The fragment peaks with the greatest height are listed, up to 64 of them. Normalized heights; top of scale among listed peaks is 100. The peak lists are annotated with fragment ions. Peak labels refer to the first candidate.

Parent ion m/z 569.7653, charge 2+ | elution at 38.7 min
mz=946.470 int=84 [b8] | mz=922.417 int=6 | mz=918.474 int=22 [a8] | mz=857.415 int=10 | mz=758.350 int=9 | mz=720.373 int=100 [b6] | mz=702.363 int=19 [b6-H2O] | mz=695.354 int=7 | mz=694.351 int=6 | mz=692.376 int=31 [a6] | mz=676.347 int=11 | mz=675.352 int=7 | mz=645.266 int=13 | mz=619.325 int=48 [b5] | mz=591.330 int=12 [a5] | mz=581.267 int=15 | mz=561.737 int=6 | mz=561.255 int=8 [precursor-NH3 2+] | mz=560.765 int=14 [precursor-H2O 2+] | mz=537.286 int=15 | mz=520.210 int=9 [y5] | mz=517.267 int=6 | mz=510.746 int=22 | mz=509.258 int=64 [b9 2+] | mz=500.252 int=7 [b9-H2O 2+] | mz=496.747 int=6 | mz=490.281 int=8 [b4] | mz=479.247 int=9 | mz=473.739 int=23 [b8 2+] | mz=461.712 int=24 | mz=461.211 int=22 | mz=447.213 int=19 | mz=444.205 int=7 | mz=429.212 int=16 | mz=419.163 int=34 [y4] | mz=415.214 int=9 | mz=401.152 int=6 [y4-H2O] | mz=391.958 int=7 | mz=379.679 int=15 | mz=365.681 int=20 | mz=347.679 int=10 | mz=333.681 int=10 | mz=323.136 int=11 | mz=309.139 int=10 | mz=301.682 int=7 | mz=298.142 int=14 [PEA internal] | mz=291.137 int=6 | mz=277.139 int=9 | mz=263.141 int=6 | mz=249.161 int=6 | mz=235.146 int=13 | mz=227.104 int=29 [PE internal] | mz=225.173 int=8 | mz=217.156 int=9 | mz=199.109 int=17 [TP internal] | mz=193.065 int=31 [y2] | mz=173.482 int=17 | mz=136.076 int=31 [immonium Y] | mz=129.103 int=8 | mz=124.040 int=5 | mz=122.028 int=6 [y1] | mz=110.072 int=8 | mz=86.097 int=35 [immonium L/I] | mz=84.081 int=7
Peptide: RIYGETPEAC, probability 99%
Modifications: none
Formula: C48H75N13O17S
Theoretical neutral mass: 1137.5125 Da
Precursor error: +3.1 ppm
Source protein: RNA-binding protein FXR2 (FXR2, P51116)
Protein positions: 273-282
Taxon: Homo sapiens
Measured neutral mass: 1137.516 Da
Residues the ladder does not order: R1-G4, P7-E8

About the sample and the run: Material from Homo sapiens was analysed. Sample conditions: run type: fraction series; strain: SK-N-MC expressing HLA-A*02:01; material: cells; health: Ewing sarcoma; treatment: interferon gamma; dose: 100 IU/mL; time: 24 h; extract: HLA class I peptides (bb7.2 immunoprecipitation); fraction: 2. Was there a digestion step? No, the peptides were measured without protease treatment. MS2 spectra: HCD, acquired on Orbitrap Fusion.